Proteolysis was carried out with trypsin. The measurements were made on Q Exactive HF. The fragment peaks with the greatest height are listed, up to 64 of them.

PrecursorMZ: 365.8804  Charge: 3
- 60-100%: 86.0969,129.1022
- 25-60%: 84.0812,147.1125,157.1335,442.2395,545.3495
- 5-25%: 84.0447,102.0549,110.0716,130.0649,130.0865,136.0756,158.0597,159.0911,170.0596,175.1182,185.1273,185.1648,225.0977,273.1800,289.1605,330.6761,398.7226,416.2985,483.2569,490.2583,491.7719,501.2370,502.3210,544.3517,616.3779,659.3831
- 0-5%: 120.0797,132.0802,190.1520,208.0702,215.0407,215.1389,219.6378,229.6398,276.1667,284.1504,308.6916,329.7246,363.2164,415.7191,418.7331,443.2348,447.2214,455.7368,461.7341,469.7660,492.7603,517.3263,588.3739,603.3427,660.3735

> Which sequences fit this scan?
- LVSHNELKR (high)

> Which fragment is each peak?
86.10: immonium L/I
84.08: immonium K-NH3
442.24: y7++
110.07: immonium H
483.26: y8-NH3++
185.16: a2
659.38: y5
175.12: y1
398.72: y6++
491.77: y8++
102.05: immonium E
84.04: immonium E-H2O
416.30: y3

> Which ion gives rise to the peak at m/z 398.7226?
The ion y6++ gives the peak at m/z 398.7226; it corresponds to the last 6 residues (HNELKR), charge 2+.